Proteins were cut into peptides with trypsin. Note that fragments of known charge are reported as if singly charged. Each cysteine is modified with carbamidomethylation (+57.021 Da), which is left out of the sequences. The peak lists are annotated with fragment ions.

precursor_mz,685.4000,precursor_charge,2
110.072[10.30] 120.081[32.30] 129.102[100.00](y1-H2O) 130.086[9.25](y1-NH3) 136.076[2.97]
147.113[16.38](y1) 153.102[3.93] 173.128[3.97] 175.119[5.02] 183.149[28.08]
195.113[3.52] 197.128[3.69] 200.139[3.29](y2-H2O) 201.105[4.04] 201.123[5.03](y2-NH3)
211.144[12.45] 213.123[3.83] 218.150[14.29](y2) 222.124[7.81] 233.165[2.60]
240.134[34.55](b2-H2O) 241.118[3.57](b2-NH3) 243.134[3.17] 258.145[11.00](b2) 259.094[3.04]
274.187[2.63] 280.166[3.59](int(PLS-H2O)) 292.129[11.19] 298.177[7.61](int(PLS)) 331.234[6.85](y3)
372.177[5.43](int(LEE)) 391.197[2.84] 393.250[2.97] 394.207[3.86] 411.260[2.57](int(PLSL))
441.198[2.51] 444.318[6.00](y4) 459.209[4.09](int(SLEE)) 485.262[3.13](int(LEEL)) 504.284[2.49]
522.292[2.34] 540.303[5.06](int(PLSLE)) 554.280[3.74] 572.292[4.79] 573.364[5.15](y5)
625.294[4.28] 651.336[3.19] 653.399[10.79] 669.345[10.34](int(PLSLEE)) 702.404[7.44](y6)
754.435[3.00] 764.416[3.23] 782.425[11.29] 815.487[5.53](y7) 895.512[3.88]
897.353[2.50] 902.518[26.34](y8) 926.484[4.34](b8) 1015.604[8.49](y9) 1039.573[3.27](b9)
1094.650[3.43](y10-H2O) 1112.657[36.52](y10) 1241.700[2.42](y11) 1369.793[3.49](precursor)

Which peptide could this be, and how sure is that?
KEPLSLEELLAK
How sure: 0.99
Alternatives: nothing close

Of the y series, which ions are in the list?
y1, y2, y3, y4, y5, y6, y7, y8, y9, y10 and y11.

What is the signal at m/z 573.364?
m/z 573.364 is due to y5, that is, the last 5 residues (ELLAK), charge 1+.

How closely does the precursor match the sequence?
The error is -0.7 ppm, given a calculated m/z of 685.4005.